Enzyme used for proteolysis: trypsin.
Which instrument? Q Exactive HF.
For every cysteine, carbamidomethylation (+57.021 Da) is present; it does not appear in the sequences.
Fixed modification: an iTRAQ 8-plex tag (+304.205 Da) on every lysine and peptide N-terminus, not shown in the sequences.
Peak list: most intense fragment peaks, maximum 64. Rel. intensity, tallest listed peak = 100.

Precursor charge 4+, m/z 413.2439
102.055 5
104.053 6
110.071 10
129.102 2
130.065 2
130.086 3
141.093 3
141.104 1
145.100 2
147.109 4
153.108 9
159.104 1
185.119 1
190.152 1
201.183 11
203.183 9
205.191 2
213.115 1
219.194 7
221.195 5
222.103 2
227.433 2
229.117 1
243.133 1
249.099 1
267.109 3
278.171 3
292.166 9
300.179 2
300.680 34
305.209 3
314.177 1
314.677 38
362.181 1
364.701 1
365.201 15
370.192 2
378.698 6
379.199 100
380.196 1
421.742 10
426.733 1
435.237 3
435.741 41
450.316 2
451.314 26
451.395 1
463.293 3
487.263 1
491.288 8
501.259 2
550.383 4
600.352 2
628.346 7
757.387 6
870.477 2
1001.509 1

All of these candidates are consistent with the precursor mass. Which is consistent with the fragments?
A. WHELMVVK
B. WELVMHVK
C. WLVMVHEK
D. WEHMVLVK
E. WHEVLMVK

Final answer: A, WHELMVVK. Count of matched b and y ions: 11 for A, 3 for B, 2 for C, 5 for D and 7 for E.

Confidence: secure, 99%
Interpreted peaks: 451.314 is y1; 550.383 is y2; 491.288 is b1; 628.346 is b2; 314.677 is b2++; 757.387 is b3; 379.199 is b3++; 870.477 is b4; 435.741 is b4++; 1001.509 is b5; 501.259 is b5++; 370.192 is b3-H2O++; 426.733 is b4-H2O++; 463.293 is a1; 600.352 is a2; 243.133 is int EL; 249.099 is int HE-H2O; 267.109 is int HE; 102.055 is Imm-E; 104.053 is Imm-M; 110.071 is Imm-H; 305.209 is cleaved tag